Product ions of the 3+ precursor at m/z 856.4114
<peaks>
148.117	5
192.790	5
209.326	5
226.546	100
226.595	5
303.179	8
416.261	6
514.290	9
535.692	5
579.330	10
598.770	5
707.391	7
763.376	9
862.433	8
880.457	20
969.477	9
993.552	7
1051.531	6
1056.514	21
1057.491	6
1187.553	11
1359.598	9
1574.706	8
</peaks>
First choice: LHAVGDSTVIGASGDMSDFQYIQR
Certainty: probable, 90%
Other candidates: none found
Theoretical neutral mass: 2566.2122 Da
Error: +0.1 ppm
Protein match: Proteasome subunit beta (FOMPIDRAFT_144359, S8FEL5)
Residues: 83-106
Observed mass: 2566.212 Da
Order not fixed by the main ion series: L1-V9, G11-S13, G14-D15, D18-F19, Q23-R24
Annotated peaks:
<peaks>
148.117	5 = unknown
192.790	5 = unknown
209.326	5 = unknown
226.546	100 = unknown
226.595	5 = unknown
303.179	8 = y2
416.261	6 = y3
514.290	9 = unknown
535.692	5 = unknown
579.330	10 = y4
598.770	5 = unknown
707.391	7 = y5
763.376	9 = b8-H2O
862.433	8 = b9-H2O
880.457	20 = b9
969.477	9 = y7
993.552	7 = b10
1051.531	6 = unknown
1056.514	21 = y8
1057.491	6 = unknown
1187.553	11 = y9
1359.598	9 = y11
1574.706	8 = y14
</peaks>

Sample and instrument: The sample derives from Fomitopsis pinicola. Enzyme: trypsin. The experiment used Orbitrap Exploris 480 as its mass spectrometer.